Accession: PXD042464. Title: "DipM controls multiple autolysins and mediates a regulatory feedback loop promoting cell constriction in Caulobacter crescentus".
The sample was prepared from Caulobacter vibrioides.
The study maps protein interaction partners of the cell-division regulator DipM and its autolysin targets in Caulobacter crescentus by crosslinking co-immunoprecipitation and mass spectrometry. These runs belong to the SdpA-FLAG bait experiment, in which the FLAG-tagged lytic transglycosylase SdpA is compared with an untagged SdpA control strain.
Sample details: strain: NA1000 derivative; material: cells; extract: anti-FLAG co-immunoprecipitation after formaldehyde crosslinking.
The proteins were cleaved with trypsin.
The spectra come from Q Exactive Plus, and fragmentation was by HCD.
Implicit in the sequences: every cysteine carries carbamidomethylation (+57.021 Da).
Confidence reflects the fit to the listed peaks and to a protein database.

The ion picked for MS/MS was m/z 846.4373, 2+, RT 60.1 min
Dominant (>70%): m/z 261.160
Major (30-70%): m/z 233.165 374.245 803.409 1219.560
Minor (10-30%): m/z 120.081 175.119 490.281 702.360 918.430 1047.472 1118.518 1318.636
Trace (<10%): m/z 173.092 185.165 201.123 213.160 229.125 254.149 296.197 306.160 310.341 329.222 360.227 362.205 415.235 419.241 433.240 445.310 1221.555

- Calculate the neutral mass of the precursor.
  Mass (neutral) 1690.860 Da, computed as (m/z − 1.00728) × 2.

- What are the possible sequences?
    LFLVTAEDTPDALMR (0.99)

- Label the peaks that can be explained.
  175.119  y1
306.160  y2
419.241  y3
490.281  y4
702.360  y6
803.409  y7
918.430  y8
1047.472  y9
1118.518  y10
1219.560  y11
1318.636  y12
261.160  b2
374.245  b3
233.165  a2
173.092  int TA
185.165  int LV-CO
201.123  int VT
213.160  int LV
360.227  int FLV
120.081  immonium F

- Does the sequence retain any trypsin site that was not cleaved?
  No.

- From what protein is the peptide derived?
  ACT domain protein (CCNA_01092, A0A0H3C6G6), residues 26 to 40.

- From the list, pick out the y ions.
  y1, y2, y3, y4, y6, y7, y8, y9, y10, y11 and y12.